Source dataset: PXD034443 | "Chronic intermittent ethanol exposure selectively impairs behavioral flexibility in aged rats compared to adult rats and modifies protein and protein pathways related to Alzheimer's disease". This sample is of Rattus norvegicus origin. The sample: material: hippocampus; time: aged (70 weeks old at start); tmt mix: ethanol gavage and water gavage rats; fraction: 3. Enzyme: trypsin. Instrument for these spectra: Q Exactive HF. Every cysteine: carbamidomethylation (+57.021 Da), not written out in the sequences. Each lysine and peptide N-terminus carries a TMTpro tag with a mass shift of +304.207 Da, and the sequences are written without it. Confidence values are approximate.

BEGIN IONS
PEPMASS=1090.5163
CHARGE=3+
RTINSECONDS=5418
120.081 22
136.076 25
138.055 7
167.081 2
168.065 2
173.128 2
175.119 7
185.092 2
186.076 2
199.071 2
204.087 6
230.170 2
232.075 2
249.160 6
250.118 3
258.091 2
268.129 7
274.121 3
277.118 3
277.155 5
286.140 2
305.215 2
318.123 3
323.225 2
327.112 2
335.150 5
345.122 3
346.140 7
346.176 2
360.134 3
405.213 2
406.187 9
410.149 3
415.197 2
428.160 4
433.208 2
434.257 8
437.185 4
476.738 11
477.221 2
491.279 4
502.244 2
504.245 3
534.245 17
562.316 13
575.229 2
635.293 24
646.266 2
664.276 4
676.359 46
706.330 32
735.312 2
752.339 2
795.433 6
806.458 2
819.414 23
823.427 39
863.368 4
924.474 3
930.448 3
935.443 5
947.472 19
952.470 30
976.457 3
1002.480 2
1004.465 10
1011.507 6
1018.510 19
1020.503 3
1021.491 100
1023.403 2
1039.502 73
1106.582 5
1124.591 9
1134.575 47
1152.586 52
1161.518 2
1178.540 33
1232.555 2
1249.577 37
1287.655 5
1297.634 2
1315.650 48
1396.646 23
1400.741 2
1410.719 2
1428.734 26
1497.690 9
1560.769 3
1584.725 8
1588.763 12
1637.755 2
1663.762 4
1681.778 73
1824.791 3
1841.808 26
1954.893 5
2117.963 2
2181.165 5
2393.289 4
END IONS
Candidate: EGANFESIYICPSTFACAQLATGAACR
How sure: 99%
Lower-ranked matches: none in contention
PTMs: only the fixed ones
Molecular formula: C134[13C]7H218N36[15N]2O45S3
Theoretical neutral mass: 3268.5276 Da
Mass error: -0.2 ppm
Intensity explained: 91%
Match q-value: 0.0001
Source protein: Protein deacetylase HDAC6 (Hdac6, A0A8I6GM68)
Protein positions: 592-618
Taxon: Rattus norvegicus
Measured neutral mass: 3268.527 Da
Order taken from the database: none
Peak assignments: 175.119 = y1, 335.150 = y2, 406.187 = y3, 477.221 = y4, 534.245 = y5, 635.293 = y6, 706.330 = y7, 819.414 = y8, 947.472 = y9, 1018.510 = y10, 1178.540 = y11, 1249.577 = y12, 1396.646 = y13, 1497.690 = y14, 1584.725 = y15, 1681.778 = y16, 1841.808 = y17, 1954.893 = y18, 2117.963 = y19, 434.257 = b1, 491.279 = b2, 562.316 = b3, 676.359 = b4, 823.427 = b5, 952.470 = b6, 1039.502 = b7, 1152.586 = b8, 1315.650 = b9, 1428.734 = b10, 1588.763 = b11, 318.123 = y2-NH3, 930.448 = y9-NH3, 1161.518 = y11-NH3, 1232.555 = y12-NH3, 1663.762 = y16-H2O, 1824.791 = y17-NH3, 935.443 = b6-NH3, 1021.491 = b7-H2O, 1134.575 = b8-H2O, 1297.634 = b9-H2O, 1410.719 = b10-H2O, 795.433 = a5, 924.474 = a6, 1011.507 = a7, 1124.591 = a8, 1287.655 = a9, 1400.741 = a10, 1560.769 = a11, 167.081 = int PS-H2O, 185.092 = int PS, 232.075 = int AC, 249.160 = int IY-CO, 258.091 = int CP, 268.129 = int PST-H2O, 274.121 = int IC, 277.118 = int FE, 277.155 = int IY, 286.140 = int PST, 327.112 = int CPS-H2O, 345.122 = int CPS, 360.134 = int CAQ, 433.208 = int PSTF, 437.185 = int YIC, 504.245 = int PSTFA, 664.276 = int PSTFAC, 120.081 = imm F, 136.076 = imm Y, 305.215 = cleaved tag